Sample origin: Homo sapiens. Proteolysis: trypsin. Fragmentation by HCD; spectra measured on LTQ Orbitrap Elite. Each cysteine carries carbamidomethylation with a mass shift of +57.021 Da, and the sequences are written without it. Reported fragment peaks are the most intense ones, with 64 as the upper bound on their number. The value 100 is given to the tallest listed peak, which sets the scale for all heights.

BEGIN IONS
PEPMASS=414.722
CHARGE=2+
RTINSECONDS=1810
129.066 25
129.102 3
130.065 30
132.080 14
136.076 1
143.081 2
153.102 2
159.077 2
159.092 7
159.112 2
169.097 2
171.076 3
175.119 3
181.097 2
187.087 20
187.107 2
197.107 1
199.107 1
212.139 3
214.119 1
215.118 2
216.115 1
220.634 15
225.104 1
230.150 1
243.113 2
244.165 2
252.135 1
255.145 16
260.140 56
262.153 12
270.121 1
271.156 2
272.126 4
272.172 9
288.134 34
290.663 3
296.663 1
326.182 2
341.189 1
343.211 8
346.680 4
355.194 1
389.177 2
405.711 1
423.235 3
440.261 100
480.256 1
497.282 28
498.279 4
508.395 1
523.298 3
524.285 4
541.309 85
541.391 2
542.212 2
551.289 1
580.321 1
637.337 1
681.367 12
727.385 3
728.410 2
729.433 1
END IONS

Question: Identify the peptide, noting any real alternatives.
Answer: TWTPAPR
Probability: 99%

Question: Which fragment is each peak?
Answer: y4 = 440.261; y5 = 541.309; a2 = 260.140; b2 = 288.134; y2-NH3 = 255.145; y4++ = 220.634; y5-H2O++ = 262.153; y2 = 272.172; y3 = 343.211; immonium W = 159.092; y5-NH3 = 524.285; y1 = 175.119; y5-H2O = 523.298; y6 = 727.385; y4-NH3 = 423.235; y3-NH3 = 326.182; internal TP-H2O = 181.097; y5++ = 271.156; b3 = 389.177; internal PA = 169.097; y6-H2O++ = 355.194; internal TP = 199.107; b2-H2O = 270.121

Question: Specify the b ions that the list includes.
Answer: b2 and b3.

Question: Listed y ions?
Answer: y1, y2, y3, y4, y5 and y6.

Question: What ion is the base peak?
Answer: You are looking at y4 at m/z 440.261, which corresponds to the last 4 residues (PAPR), charge 1+.

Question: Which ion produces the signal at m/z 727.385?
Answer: Peak at m/z 727.385, assigned y6: the last 6 residues (WTPAPR), charge 1+.